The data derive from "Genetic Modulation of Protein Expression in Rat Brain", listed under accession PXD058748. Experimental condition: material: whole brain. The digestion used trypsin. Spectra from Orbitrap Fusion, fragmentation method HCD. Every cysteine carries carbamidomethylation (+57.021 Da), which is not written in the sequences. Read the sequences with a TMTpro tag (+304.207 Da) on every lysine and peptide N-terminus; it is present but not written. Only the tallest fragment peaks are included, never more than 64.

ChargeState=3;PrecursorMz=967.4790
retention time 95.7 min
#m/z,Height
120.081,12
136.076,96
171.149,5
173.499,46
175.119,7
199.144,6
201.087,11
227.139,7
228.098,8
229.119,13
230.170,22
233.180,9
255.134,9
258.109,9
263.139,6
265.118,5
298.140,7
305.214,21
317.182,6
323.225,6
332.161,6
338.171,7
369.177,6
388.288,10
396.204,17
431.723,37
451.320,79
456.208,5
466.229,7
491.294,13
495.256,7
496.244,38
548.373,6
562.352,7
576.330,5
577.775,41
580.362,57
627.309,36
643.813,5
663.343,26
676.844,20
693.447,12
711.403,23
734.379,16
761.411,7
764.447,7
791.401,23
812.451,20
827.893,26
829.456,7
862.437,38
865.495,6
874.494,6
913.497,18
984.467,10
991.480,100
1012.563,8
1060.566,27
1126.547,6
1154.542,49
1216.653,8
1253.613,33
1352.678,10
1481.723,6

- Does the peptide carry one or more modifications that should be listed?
  No, there is none to report.

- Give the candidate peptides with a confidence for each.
  WGDAGAEYVVESTGNFTTMEK
Certainty: confident, 99%

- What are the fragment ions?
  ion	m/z
imm F	120.081
imm Y	136.076
int. VV-CO	171.149
int. VV	199.144
int. AE	201.087
int. VE	229.119
int. GAE	258.109
int. YV	263.139
intact tag	305.214
y1	451.320
b1	491.294
y2-H2O	562.352
y2	580.362
b3	663.343
y3	711.403
b4	734.379
b5	791.401
y4	812.451
b6	862.437
y5	913.497
b7	991.480
y6	1060.566
a8	1126.547
b8	1154.542
b9	1253.613
b10	1352.678
b11	1481.723